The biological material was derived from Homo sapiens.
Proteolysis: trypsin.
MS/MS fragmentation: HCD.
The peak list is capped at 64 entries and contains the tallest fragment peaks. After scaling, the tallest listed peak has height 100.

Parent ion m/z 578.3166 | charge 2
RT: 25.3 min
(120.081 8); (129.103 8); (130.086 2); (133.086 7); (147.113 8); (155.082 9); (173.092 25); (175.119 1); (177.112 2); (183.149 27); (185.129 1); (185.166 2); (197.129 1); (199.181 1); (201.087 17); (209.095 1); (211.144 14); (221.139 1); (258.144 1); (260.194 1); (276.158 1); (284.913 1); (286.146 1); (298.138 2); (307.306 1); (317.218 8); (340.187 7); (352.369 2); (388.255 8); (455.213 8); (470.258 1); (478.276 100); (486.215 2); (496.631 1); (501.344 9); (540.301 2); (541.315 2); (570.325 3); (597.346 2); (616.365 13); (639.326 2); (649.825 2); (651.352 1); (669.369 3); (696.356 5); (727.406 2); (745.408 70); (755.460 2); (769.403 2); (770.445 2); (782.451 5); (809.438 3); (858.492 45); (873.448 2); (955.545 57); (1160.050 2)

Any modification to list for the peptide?
Yes, namely deamidation on Q2.

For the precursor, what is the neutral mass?
The m/z less the proton mass (1.00728), all multiplied by 2, is 1154.619 Da.

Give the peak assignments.
y1 +K 147.113, y2 +L 260.194, y3 +G 317.218, y4 +A 388.255, y6 +DL 616.365, y7 +E 745.408, y8 +L 858.492, y9 +P 955.545, y9^2 478.276, b2 +AQ[Deamidated] 201.087, b3 +P 298.138, y1-H2O 129.103, y1-NH3 130.086, a2 173.092, internal-PL-CO 183.149, internal-LA 185.129, internal-PL 211.144, internal-Q[Deamidated]PL 340.187, internal-PLED 455.213

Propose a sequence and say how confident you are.
AQ[Deamidated]PLEDLAGLK
Estimated probability: 99%

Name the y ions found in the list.
y1, y2, y3, y4, y6, y7, y8 and y9.